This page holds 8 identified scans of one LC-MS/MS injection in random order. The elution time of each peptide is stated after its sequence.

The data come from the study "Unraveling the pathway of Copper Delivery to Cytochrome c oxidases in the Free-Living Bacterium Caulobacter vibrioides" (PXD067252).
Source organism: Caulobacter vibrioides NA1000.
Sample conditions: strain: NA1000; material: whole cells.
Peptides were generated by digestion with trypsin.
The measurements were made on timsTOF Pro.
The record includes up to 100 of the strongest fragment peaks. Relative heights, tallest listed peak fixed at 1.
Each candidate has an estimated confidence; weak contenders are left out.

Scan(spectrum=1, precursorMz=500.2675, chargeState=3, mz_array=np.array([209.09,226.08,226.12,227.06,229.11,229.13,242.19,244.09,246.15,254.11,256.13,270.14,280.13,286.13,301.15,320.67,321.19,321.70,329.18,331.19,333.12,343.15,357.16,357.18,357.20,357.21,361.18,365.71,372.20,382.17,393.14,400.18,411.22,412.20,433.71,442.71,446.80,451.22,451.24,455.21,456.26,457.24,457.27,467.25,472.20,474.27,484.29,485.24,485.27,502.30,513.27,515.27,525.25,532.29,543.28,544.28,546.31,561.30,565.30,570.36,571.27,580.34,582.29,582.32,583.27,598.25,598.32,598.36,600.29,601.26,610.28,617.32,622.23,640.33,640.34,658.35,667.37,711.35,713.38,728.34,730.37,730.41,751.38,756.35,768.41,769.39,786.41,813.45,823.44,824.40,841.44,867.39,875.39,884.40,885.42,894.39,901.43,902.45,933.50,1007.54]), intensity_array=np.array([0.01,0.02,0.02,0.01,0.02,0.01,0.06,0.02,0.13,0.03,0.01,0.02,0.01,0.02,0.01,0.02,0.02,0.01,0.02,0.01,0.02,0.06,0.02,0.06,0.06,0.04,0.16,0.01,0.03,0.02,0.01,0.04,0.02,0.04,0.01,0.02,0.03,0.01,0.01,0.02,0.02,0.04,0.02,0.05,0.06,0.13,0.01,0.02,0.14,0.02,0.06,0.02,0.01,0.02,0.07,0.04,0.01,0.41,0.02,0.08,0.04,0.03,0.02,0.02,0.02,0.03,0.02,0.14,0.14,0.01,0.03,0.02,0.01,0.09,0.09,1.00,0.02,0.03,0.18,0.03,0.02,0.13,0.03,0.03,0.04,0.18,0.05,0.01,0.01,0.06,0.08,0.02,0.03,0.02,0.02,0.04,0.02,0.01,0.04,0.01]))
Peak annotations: 246.15 = y2, 361.18 = y3, 474.27 = y4, 561.30 = y5, 658.35 = y6, 786.41 = y7, 901.43 = y8, 451.22 = y8++, 242.19 = b2, 357.21 = b3, 485.27 = b5, 598.36 = b6, 713.38 = b7, 357.20 = b7++, 841.44 = b8, 513.27 = b10++, 229.13 = y2-NH3, 456.26 = y4-H2O, 457.24 = y4-NH3, 544.28 = y5-NH3, 640.34 = y6-H2O, 768.41 = y7-H2O, 769.39 = y7-NH3, 884.40 = y8-NH3, 442.71 = y8-NH3++, 411.22 = b4-NH3, 580.34 = b6-H2O, 457.27 = a5, 570.36 = a6, 813.45 = a8, 226.12 = int. QP, 244.09 = int. DQ, 357.18 = int. IDQ
Possible sequences:
* LKDAGIDQPSIDAR (99%)
Elution time: 24.5 minutes

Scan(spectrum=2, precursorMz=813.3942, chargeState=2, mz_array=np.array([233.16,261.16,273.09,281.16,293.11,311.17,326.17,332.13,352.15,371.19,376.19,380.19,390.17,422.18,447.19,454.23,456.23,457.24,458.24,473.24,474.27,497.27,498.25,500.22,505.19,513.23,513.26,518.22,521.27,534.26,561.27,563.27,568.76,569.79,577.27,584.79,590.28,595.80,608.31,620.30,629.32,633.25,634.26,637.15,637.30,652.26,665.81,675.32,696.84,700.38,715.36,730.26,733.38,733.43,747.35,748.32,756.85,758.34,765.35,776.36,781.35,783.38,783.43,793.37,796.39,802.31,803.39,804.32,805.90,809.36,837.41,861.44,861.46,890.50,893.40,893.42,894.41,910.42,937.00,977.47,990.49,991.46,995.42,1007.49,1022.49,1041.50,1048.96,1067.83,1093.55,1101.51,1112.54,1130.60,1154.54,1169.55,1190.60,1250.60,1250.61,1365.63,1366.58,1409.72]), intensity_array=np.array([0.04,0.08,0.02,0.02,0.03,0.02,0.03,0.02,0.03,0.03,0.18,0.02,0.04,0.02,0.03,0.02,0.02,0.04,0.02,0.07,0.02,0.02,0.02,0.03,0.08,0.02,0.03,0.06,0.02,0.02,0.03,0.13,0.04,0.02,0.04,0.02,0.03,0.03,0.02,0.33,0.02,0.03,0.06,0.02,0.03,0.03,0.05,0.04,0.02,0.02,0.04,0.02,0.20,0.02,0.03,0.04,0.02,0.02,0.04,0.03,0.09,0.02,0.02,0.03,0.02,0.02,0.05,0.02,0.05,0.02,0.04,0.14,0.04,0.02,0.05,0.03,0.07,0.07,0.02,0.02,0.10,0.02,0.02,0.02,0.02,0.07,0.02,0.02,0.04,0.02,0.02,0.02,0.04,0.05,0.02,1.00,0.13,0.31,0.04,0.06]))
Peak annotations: 563.27 = y5, 620.30 = y6, 733.38 = y7, 861.44 = y8, 990.49 = y9, 577.27 = y10++, 1250.60 = y11, 1365.63 = y12, 756.85 = y13++, 261.16 = b2, 376.19 = b3, 473.24 = b4, 765.35 = b6, 893.40 = b7, 458.24 = y4-H2O, 568.76 = y10-NH3++, 747.35 = b6-H2O, 233.16 = a2, 293.11 = int. YE, 371.19 = int. EQL, 390.17 = int. PYE, 505.19 = int. DPYE, 518.22 = int. PYEQ, 534.26 = int. YEQL
Possible sequences:
* LFDPYEQLGSETAR (99%)
Elution time: 36.8 minutes

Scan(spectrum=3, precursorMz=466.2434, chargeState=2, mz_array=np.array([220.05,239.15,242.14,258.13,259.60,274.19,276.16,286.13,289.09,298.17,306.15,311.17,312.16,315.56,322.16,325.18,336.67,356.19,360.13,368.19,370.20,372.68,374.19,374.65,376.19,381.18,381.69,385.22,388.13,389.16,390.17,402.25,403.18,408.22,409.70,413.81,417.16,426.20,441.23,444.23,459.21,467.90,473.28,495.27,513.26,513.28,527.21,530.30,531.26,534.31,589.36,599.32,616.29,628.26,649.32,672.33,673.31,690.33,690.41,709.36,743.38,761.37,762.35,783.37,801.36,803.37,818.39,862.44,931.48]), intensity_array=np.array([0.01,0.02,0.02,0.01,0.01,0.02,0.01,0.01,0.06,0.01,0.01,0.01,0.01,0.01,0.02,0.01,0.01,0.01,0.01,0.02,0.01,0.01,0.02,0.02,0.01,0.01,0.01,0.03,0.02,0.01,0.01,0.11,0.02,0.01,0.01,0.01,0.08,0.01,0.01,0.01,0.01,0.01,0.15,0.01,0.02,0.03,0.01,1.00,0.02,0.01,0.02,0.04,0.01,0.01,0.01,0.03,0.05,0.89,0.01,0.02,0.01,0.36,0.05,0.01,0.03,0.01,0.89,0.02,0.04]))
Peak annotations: 274.19 = y2, 402.25 = y3, 473.28 = y4, 530.30 = y5, 690.33 = y6, 761.37 = y7, 818.39 = y8, 409.70 = y8++, 385.22 = y3-NH3, 513.28 = y5-NH3, 673.31 = y6-NH3, 372.68 = y7-NH3++, 801.36 = y8-NH3, 931.48 = precursor, 289.09 = int. GAC(cam), 356.19 = int. GAQV, 360.13 = int. AC(cam)GA, 417.16 = int. C(cam)GAQ
Possible sequences:
* LGAC(cam)GAQVR (99%)
Elution time: 17.1 minutes

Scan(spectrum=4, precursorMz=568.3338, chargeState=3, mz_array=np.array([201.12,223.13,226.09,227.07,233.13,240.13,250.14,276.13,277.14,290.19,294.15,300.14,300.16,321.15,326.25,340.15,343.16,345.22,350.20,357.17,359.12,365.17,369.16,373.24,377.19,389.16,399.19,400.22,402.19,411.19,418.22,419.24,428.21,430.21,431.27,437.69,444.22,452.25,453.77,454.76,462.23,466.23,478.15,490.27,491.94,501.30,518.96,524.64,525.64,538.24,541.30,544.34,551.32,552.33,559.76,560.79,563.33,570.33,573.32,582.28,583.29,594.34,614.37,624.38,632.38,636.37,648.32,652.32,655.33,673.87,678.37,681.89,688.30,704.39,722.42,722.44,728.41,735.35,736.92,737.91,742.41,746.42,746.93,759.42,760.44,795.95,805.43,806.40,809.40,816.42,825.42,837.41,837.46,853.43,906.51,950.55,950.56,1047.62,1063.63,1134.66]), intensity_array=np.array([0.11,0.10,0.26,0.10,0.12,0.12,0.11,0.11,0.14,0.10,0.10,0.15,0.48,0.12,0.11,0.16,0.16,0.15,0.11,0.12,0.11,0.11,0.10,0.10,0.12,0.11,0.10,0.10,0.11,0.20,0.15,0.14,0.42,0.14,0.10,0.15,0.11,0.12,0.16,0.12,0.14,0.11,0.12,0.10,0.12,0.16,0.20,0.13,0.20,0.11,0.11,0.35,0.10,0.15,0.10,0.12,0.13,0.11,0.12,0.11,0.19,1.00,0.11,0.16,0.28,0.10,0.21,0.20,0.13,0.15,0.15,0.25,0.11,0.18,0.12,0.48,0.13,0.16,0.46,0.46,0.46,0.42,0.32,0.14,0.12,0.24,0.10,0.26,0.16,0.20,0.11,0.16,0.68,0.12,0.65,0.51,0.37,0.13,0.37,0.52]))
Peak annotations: 594.34 = y6, 722.44 = y7, 837.46 = y8, 419.24 = y8++, 950.55 = y9, 1063.63 = y10, 1134.66 = y11, 624.38 = y12++, 681.89 = y13++, 736.92 = y14-H2O++, 551.32 = b5-H2O, 300.16 = int. DLA, 377.19 = int. PHAA, 428.21 = int. QDLA
Possible sequences:
* LVQDLALLDKPHAAAK (99%)
Elution time: 31.7 minutes

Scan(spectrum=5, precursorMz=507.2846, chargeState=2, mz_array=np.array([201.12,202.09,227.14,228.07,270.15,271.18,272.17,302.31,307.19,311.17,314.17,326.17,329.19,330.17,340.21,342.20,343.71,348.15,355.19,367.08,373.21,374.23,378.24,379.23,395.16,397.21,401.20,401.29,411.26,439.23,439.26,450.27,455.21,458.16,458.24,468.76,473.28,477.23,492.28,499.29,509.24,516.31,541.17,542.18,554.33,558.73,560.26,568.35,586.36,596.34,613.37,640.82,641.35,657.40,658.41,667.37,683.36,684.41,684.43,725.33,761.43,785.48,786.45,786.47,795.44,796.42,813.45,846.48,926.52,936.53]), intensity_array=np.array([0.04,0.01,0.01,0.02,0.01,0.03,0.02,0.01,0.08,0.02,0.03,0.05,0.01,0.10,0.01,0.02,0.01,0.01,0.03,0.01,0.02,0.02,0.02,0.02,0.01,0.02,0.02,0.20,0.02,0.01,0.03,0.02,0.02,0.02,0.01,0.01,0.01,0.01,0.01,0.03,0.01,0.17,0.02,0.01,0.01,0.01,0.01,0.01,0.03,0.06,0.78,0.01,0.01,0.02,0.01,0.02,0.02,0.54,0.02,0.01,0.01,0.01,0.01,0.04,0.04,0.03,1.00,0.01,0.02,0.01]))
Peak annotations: 401.29 = y3, 516.31 = y4, 613.37 = y5, 307.19 = y5++, 684.41 = y6, 813.45 = y7, 926.52 = y8, 201.12 = b2, 330.17 = b3, 401.20 = b4, 271.18 = y2-NH3, 499.29 = y4-NH3, 596.34 = y5-NH3, 667.37 = y6-NH3, 795.44 = y7-H2O, 796.42 = y7-NH3, 314.17 = int. LEA, 326.17 = int. PDL, 342.20 = int. DLL, 397.21 = int. APDL, 439.26 = int. PDLL
Possible sequences:
* SLEAPDLLR (99%)
Elution time: 36.0 minutes

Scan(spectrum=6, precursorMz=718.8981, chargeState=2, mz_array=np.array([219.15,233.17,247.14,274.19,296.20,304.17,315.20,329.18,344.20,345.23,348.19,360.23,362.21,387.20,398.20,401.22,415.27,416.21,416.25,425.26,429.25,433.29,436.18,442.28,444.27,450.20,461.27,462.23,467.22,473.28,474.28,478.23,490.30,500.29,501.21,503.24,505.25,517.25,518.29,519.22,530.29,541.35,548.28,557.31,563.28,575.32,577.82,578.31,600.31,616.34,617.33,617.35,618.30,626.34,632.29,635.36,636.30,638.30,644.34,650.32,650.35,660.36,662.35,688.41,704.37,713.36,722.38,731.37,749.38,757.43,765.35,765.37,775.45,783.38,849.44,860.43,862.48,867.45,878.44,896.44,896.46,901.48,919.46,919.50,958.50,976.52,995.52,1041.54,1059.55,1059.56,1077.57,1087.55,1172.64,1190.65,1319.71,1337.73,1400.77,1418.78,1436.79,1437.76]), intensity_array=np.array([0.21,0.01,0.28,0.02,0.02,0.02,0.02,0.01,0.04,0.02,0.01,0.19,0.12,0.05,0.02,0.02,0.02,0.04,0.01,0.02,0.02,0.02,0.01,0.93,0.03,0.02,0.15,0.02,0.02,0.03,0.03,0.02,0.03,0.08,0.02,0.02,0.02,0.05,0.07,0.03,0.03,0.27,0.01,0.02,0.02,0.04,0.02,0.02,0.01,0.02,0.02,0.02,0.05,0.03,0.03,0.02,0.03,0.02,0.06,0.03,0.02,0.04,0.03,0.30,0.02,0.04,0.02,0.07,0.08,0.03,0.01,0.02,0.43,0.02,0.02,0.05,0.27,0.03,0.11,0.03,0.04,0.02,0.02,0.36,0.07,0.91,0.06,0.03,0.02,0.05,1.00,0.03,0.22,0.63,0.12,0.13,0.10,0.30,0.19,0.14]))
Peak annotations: 274.19 = y2, 345.23 = y3, 442.28 = y4, 541.35 = y5, 688.41 = y6, 775.45 = y7, 862.48 = y8, 919.50 = y9, 976.52 = y10, 1077.57 = y11, 1190.65 = y12, 1337.73 = y13, 247.14 = b2, 360.23 = b3, 461.27 = b4, 518.29 = b5, 575.32 = b6, 662.35 = b7, 749.38 = b8, 896.44 = b9, 995.52 = b10, 757.43 = y7-H2O, 901.48 = y9-H2O, 958.50 = y10-H2O, 1059.56 = y11-H2O, 1172.64 = y12-H2O, 1319.71 = y13-H2O, 660.36 = y13-H2O++, 500.29 = b5-H2O, 557.31 = b6-H2O, 644.34 = b7-H2O, 731.37 = b8-H2O, 878.44 = b9-H2O, 219.15 = a2, 490.30 = a5, 1436.79 = precursor, 344.20 = int. FVP, 362.21 = int. FLT
Possible sequences:
* VFLTGGSSFVPAVR (99%)
Elution time: 39.7 minutes

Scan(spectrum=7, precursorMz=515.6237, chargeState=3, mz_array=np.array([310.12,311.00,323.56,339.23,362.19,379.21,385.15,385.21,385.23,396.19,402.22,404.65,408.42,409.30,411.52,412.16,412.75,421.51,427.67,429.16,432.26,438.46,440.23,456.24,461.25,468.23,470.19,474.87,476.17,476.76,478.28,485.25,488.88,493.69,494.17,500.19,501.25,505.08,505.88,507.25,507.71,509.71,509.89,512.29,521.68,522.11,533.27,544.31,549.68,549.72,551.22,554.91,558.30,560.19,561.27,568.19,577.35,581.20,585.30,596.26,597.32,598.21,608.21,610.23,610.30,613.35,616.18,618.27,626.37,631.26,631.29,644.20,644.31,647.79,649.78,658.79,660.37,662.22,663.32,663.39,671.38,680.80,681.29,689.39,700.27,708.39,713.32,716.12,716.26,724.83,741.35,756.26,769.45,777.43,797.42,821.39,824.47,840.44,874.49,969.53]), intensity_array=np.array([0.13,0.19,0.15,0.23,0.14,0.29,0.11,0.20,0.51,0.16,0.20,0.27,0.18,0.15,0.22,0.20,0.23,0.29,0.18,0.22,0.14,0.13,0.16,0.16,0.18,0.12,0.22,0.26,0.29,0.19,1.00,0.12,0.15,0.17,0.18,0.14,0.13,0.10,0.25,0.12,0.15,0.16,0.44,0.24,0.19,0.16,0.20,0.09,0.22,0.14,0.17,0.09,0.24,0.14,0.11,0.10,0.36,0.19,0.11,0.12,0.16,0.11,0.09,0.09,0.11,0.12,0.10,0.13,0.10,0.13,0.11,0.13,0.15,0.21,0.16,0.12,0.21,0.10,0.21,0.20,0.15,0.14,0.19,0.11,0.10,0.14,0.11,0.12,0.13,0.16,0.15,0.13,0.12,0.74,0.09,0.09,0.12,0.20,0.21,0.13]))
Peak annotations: 379.21 = y3, 478.28 = y4, 577.35 = y5, 777.43 = y7, 874.49 = y8, 461.25 = b4, 558.30 = b5, 671.38 = b6, 362.19 = y3-NH3, 969.53 = y9-H2O
Possible sequences:
* FGQKPLPAEVVGFR (99%)
Elution time: 35.4 minutes

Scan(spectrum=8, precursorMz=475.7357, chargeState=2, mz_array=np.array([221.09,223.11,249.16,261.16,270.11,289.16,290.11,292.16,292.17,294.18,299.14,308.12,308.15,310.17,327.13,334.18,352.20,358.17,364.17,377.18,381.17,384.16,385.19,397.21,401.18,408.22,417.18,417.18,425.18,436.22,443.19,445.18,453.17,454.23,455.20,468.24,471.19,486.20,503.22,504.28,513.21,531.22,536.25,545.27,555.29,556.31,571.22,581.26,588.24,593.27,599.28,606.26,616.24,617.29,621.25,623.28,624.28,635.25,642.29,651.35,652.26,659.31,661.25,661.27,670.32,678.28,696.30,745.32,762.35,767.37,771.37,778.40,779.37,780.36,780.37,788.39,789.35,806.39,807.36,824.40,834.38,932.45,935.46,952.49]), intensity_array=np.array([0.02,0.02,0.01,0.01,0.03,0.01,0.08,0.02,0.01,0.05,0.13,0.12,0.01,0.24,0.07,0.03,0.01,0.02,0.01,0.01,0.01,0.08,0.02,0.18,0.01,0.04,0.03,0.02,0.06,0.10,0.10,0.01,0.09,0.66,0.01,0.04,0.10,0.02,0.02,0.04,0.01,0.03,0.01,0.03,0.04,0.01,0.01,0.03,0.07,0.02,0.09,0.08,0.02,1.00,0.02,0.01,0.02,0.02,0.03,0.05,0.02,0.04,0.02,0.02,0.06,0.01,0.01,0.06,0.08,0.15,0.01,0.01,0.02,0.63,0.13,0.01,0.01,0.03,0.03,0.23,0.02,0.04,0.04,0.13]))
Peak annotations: 310.17 = y2, 397.21 = y3, 454.23 = y4, 617.29 = y5, 780.36 = y6, 334.18 = b3, 436.22 = y4-H2O, 599.28 = y5-H2O, 762.35 = y6-H2O, 536.25 = b5-H2O, 623.28 = b6-H2O, 221.09 = int. YG, 290.11 = int. YGS-H2O, 299.14 = int. YY-CO, 308.12 = int. YGS, 327.13 = int. YY, 384.16 = int. YYG, 471.19 = int. YYGS
Possible sequences:
* GLYYGSYK (99%)
Elution time: 24.9 minutes